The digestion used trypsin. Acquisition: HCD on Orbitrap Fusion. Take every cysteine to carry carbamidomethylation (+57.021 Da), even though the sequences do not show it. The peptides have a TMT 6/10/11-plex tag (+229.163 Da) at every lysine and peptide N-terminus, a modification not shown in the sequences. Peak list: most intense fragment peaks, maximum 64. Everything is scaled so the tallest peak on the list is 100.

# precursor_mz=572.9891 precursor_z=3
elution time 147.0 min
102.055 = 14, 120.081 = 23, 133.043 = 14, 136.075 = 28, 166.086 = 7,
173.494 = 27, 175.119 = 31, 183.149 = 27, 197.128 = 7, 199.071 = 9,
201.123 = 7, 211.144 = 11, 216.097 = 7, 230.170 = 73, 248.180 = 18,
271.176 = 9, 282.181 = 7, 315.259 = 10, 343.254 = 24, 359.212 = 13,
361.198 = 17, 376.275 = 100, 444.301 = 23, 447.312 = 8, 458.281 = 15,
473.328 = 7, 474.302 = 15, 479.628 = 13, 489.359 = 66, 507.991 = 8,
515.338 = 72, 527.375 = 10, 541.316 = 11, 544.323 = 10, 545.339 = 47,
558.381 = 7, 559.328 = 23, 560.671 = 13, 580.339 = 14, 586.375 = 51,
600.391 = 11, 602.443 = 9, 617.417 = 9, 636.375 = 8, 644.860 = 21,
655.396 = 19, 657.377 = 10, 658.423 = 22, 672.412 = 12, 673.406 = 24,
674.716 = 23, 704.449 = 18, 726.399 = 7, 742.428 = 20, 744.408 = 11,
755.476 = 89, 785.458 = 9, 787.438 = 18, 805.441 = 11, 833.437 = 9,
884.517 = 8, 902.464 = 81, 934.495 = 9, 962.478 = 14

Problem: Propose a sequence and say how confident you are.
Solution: {"LTAASCEPLASVLR": "confident, 99%"}

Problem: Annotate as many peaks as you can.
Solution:
- Imm-E, 102.055
- Imm-C(cam), 133.043
- y1+, 175.119
- intact tag, 230.170
- y2-NH3+, 271.176
- int. PLA, 282.181
- a1+, 315.259
- b1+, 343.254
- b2+, 444.301
- y4+, 474.302
- b3+, 515.338
- y5+, 545.339
- a4+, 558.381
- b4+, 586.375
- b5-H2O+, 655.396
- y6+, 658.423
- b5+, 673.406
- y7+, 755.476
- a6+, 805.441
- b6+, 833.437
- y8+, 884.517
- b7+, 962.478
Apparently also in the isolation window: EVTLDDISQIK [z=3] - y1+ 376.275, b2+ 458.281, y2+ 489.359, b3+ 559.328, y3+ 617.417, b4+ 672.412, y4+ 704.449, b5+ 787.438, b6+ 902.464